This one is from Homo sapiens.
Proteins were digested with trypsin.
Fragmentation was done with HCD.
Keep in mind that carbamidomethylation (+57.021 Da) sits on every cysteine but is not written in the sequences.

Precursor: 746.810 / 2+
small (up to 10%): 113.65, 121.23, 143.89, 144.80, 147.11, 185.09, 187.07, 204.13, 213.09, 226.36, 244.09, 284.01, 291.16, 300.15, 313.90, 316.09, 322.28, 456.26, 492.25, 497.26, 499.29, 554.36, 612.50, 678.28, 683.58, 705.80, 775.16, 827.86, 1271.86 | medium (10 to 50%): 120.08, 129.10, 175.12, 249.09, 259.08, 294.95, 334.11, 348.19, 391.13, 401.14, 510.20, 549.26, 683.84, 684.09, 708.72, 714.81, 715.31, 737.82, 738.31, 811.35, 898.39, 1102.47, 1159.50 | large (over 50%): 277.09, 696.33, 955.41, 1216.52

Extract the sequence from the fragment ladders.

The precursor appears at m/z 746.810 with charge 2+; its neutral mass is 1491.605 Da.

Reading from the C-terminal end, the y series starts at water plus a proton (19.018):
y1 147.11: +128.09 = K
y2 204.13: +57.02 = G
y3 291.16: +87.03 = S
y4 348.19: +57.03 = G
y6 492.25: +144.06 = a mass that would fit G + S
y7 549.26: +57.01 = G
y8 696.33: +147.07 = F
y9 811.35: +115.02 = D
y10 898.39: +87.04 = S
y11 955.41: +57.02 = G
y12 1102.47: +147.06 = F
y13 1159.50: +57.03 = G
y14 1216.52: +57.02 = G
Subtract the last y ion from the whole peptide (MH+): 276.09 = a mass that would fit E + F, or E + M(+15.99)

b ladder, read from the N-terminal end, beginning with a proton (1.007):
b2 277.09: +276.08 = a mass that would fit E + M(+15.99)
b3 334.11: +57.02 = G
b4 391.13: +57.02 = G

So far the sequence reads <276.08>GGFGSDFG<144.06>GSGK, with masses in place of the unread parts.

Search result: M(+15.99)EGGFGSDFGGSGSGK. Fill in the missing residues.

M(+15.99)E accounts for the 276.08 gap (calc. 276.078).
GS accounts for the 144.06 gap (calc. 144.053).
Calculated mass 1491.594 Da; observed 1491.605 Da.

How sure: 99%
Marked peaks: 147.11 y1 | 204.13 y2 | 291.16 y3 | 348.19 y4 | 492.25 y6 | 549.26 y7 | 696.33 y8 | 811.35 y9 | 898.39 y10 | 955.41 y11 | 1102.47 y12 | 1159.50 y13 | 1216.52 y14 | 277.09 b2 | 334.11 b3 | 391.13 b4 | 129.10 y1-H2O | 213.09 b2-CH4SO | 259.08 b2-H2O | 316.09 b3-H2O | 249.09 a2 | 244.09 int. EGG | 120.08 imm. F